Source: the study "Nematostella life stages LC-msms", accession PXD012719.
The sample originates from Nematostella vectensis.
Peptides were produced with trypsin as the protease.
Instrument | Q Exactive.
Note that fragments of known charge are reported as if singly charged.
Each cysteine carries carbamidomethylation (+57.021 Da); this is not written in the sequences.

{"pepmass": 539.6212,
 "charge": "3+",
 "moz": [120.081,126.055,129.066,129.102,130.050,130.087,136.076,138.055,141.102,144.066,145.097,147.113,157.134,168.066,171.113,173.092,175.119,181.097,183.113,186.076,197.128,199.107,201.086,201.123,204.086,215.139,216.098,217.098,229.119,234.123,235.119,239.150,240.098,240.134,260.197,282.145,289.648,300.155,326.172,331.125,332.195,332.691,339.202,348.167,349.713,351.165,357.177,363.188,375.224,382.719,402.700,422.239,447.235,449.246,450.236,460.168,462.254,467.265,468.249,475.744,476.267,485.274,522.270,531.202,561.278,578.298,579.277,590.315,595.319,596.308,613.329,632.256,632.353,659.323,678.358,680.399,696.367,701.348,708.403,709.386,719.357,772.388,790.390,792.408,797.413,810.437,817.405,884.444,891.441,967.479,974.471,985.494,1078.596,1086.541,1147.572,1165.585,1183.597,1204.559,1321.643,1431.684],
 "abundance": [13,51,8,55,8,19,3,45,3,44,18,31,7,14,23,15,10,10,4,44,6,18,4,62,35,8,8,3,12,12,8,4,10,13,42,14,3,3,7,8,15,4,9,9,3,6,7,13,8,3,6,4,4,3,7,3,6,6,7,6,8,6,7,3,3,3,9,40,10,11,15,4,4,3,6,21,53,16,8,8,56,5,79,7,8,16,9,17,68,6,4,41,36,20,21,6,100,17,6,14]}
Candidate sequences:
1. QKVEQLTAENTDLK [secure]
Theoretical neutral mass: 1615.8417 Da; Bond coverage: 10 of 13; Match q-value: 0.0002; Protein match: c-Myc-binding protein (NEMVEDRAFT_v1g236875, A7S2N6); Residues: 75-88; Species: Nematostella vectensis
Fragment matches: 147.113 = y1 | 260.197 = y2 | 375.224 = y3 | 476.267 = y4 | 590.315 = y5 | 719.357 = y6 | 790.390 = y7 | 891.441 = y8 | 485.274 = b4 | 613.329 = b5 | 129.102 = y1-H2O | 130.087 = y1-NH3 | 701.348 = y6-H2O | 772.388 = y7-H2O | 239.150 = b2-H2O | 240.134 = b2-NH3 | 120.081 = b2-H2O^2 | 339.202 = b3-NH3 | 467.265 = b4-H2O | 468.249 = b4-NH3 | 595.319 = b5-H2O | 596.308 = b5-NH3 | 708.403 = b6-H2O | 709.386 = b6-NH3 | 810.437 = b7-NH3 | 331.125 = NTD internal | 357.177 = VEQ internal | 460.168 = ENTD internal